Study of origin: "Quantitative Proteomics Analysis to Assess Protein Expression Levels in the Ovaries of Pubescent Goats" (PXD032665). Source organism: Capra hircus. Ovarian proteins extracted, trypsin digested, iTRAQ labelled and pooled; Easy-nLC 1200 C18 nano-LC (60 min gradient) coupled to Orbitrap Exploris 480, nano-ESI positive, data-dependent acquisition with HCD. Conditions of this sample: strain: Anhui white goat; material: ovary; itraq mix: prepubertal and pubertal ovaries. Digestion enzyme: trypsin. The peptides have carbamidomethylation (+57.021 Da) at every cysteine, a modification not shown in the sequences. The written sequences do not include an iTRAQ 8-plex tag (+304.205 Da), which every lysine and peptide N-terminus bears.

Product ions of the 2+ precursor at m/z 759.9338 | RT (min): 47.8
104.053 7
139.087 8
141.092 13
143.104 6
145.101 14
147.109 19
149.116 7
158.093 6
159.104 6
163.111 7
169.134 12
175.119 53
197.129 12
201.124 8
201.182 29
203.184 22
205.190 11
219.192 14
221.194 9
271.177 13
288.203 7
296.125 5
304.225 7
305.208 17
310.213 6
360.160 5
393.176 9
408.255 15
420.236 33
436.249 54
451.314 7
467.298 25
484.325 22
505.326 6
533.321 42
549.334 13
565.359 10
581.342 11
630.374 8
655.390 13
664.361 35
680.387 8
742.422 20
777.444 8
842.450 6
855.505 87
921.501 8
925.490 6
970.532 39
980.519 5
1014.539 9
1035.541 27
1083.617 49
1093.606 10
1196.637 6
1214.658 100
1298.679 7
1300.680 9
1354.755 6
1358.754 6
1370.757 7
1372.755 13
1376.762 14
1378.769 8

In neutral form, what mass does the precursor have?
Using (m/z − 1.00728) × 2, the mass is 1517.853 Da.

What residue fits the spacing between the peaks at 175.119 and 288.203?
Spacing 113.084 -> leucine or isoleucine (L/I), residue mass 113.084.

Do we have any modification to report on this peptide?
None.

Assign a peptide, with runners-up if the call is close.
MIDLSGNPVLR (0.99)

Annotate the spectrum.
y(8) at 855.505; b(1) at 436.249; y(1) at 175.119; y(10) at 1083.617; y(9) at 970.532; b(3) at 664.361; b(7) at 1035.541; y(4)-NH3 at 467.298; y(4) at 484.325; y(7) at 742.422; a(1) at 408.255; y(2)-NH3 at 271.177; b(2) at 549.334; y(6) at 655.390; int(PV-CO) at 169.134; int(PV) at 197.129; y(5)-NH3 at 581.342; b(6) at 921.501; b(4) at 777.444; int(LS) at 201.124; imm(M) at 104.053; y(2) at 288.203; y(1)-NH3 at 158.093; int(PVL) at 310.213